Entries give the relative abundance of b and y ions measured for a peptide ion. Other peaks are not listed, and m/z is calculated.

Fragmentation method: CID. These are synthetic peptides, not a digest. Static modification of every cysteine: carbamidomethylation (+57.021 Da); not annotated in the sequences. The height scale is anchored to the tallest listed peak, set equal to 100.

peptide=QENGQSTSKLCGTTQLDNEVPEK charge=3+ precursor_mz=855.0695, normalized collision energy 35
258.108 = 2 <b_2>
276.155 = 2 <y_2>
358.185 = 3 <y_6^2>
372.151 = 3 <b_3>
373.208 = 100 <y_3>
415.698 = 2 <y_7^2>
429.173 = 3 <b_4>
472.277 = 18 <y_4>
480.723 = 2 <b_9^2>
536.269 = 3 <y_9^2>
537.265 = 1 <b_10^2>
557.231 = 4 <b_5>
586.793 = 4 <y_10^2>
601.319 = 4 <y_5>
617.280 = 4 <b_11^2>
637.317 = 3 <y_11^2>
644.263 = 4 <b_6>
645.791 = 3 <b_12^2>
665.828 = 4 <y_12^2>
696.315 = 5 <b_13^2>
715.362 = 20 <y_6>
745.311 = 25 <b_7>
745.843 = 26 <y_13^2>
746.838 = 16 <b_14^2>
802.385 = 20 <y_14^2>
810.868 = 45 <b_15^2>
830.389 = 37 <y_7>
832.343 = 21 <b_8>
866.433 = 3 <y_15^2>
867.410 = 4 <b_16^2>
909.949 = 7 <y_16^2>
924.923 = 12 <b_17^2>
943.473 = 30 <y_8>
960.438 = 14 <b_9>
1003.989 = 13 <y_18^2>
1046.466 = 16 <b_19^2>
1068.018 = 4 <y_19^2>
1071.532 = 18 <y_9>
1073.522 = 12 <b_10>
1096.529 = 87 <y_20^2>
1144.527 = 6 <b_21^2>
1153.550 = 27 <y_21^2>
1172.579 = 15 <y_10>
1209.048 = 5 <b_22^2>
1218.071 = 8 <y_22^2>
1233.553 = 4 <b_11>
1273.627 = 5 <y_11>
1330.649 = 9 <y_12>
1391.622 = 2 <b_13>
1490.679 = 4 <y_13>
1492.670 = 3 <b_14>
1603.763 = 2 <y_14>

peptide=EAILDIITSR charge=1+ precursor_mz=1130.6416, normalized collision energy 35
427.255 = 3 <b_4>
476.283 = 3 <y_4>
542.282 = 7 <b_5>
589.367 = 100 <y_5>
655.366 = 8 <b_6>
704.394 = 5 <y_6>
768.450 = 3 <b_7>
817.478 = 2 <y_7>
930.562 = 3 <y_8>
1001.599 = 24 <y_9>

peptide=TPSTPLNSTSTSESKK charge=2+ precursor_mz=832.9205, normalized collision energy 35
286.140 = 1 <b_3>
362.240 = 5 <y_3>
387.187 = 12 <b_4>
434.225 = 4 <y_8^2>
477.741 = 1 <y_9^2>
484.240 = 3 <b_5>
491.282 = 4 <y_4>
534.762 = 3 <y_10^2>
578.314 = 8 <y_5>
591.304 = 3 <y_11^2>
597.324 = 5 <b_6>
639.830 = 29 <y_12^2>
679.362 = 5 <y_6>
690.354 = 22 <y_13^2>
711.367 = 8 <b_7>
733.870 = 43 <y_14^2>
759.868 = 3 <b_15^2>
766.394 = 17 <y_7>
782.397 = 13 <y_15^2>
798.399 = 8 <b_8>
867.442 = 9 <y_8>
954.474 = 17 <y_9>
986.479 = 3 <b_10>
1068.517 = 25 <y_10>
1181.601 = 5 <y_11>
1278.654 = 100 <y_12>
1303.601 = 4 <b_13>
1379.701 = 8 <y_13>
1390.633 = 3 <b_14>
1466.733 = 8 <y_14>
1518.728 = 5 <b_15>